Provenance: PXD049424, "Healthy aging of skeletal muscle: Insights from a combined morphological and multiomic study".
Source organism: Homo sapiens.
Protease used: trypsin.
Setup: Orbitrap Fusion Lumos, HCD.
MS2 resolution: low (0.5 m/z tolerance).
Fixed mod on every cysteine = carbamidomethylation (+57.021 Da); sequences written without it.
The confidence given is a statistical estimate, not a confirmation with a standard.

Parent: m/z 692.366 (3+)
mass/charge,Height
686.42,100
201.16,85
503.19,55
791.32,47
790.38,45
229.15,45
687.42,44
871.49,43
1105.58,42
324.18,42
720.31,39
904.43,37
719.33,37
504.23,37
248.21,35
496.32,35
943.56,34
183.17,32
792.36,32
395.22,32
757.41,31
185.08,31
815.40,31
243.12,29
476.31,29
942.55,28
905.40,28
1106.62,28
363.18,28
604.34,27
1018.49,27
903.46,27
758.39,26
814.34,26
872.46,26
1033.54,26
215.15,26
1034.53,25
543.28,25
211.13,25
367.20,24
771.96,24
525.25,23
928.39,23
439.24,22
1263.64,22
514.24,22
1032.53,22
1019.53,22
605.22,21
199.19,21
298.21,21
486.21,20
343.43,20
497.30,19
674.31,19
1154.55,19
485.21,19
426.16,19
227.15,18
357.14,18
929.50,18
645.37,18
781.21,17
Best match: EVLATPSLSASFN[Deamidated]APLLDTK
Posterior probability: 0.50
Runners-up: EVLATPSLSASFNAPLLDTK via the M+1 peak, probability 0.15
Either deamidation, or the instrument picked a heavier isotope.
Peak labels, assuming the first: {"y2 +TK": 248.21, "y3 +D": 363.18, "y4 +L": 476.31, "y6 +PL": 686.42, "y7 +A": 757.41, "y8 +N[Deamidated]": 872.46, "y9 +F": 1019.53, "b2 +EV": 229.15, "b5 +LAT": 514.24, "b10^2": 485.21, "b2-18": 211.13, "b3-18": 324.18, "b4-18": 395.22, "b5-18": 496.32, "a2": 201.16, "y6+i": 687.42}